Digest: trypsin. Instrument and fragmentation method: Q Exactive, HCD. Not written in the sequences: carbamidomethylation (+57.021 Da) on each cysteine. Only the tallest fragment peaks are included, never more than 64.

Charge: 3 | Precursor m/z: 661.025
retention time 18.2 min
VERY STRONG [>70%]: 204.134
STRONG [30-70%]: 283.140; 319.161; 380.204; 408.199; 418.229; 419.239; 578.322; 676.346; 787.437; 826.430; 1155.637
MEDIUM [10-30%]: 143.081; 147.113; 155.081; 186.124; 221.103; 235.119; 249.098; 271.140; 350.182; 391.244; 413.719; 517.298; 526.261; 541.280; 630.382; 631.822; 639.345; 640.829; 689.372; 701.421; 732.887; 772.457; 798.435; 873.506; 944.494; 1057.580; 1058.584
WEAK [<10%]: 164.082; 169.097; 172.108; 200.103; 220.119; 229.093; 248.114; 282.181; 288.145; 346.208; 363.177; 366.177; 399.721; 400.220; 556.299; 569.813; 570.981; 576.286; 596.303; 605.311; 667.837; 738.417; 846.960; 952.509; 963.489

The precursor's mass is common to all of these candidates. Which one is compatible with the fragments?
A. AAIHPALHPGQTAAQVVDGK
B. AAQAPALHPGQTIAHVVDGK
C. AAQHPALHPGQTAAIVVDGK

Candidate C: AAQHPALHPGQTAAIVVDGK. b and y ions matched to peaks: 8 for A, 8 for B and 24 for C.

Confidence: 0.99
Assigned peaks:
b2: 143.081
y1: 147.113
int PG: 155.081
int PA: 169.097
int AQ-CO: 172.108
y2-H2O: 186.124
int AQ: 200.103
y2: 204.134
int HP: 235.119
b3: 271.140
int PAL: 282.181
int PGQ: 283.140
y3: 319.161
int QHP: 363.177
a4: 380.204
y4-H2O: 400.220
b4: 408.199
b8++: 413.719
y4: 418.229
int HPAL: 419.239
y5: 517.298
int PGQTAA: 526.261
y12-NH3++: 569.813
y17+++: 570.981
b6: 576.286
y12++: 578.322
b12-H2O++: 596.303
b12++: 605.311
y6: 630.382
b13-H2O++: 631.822
b13++: 640.829
b14-NH3++: 667.837
b14++: 676.346
b7: 689.372
y7: 701.421
b15++: 732.887
y8: 772.457
y16++: 787.437
a8: 798.435
b8: 826.430
y17-H2O++: 846.960
y9: 873.506
y11: 1058.584
y12: 1155.637